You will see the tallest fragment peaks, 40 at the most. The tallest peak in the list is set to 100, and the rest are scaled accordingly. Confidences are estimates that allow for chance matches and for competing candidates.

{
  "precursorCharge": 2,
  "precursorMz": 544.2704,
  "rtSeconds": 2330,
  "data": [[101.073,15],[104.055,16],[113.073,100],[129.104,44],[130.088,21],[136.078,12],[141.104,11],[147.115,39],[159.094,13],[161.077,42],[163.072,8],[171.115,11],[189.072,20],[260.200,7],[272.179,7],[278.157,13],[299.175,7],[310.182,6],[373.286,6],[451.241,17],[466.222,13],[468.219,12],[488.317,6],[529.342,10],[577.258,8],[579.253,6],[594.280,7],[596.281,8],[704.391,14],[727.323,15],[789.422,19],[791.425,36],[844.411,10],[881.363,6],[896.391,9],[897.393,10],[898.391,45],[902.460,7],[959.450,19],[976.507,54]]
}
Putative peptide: KDSFNWYK
Posterior probability: 90%
Close rivals: n/a
Monoisotopic mass: 1086.5134 Da | Precursor mass error: +11.8 ppm | Explained intensity: 14% | Cleavages seen: 3 of 7 | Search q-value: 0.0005 | From protein: 6-phospho-beta-glucosidase (RAK27_12910, A0AAW9K7Z4) | Species: Carnobacterium maltaromaticum | Residues the ladder does not order: K1-D2, S3-W6
Interpreted peaks: 130.088 [y1-NH3], 136.078 [imm. Y], 147.115 [y1], 159.094 [imm. W], 310.182 [y2], 844.411 [y6]

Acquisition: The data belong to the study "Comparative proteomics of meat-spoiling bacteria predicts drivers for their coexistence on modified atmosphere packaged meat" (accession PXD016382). Recorded for this sample: material: bacterial cells; medium: meat simulation medium; time: exponential growth phase. Proteins were digested with trypsin. For these measurements the instrument was Q Exactive HF-X and fragmentation was done by HCD.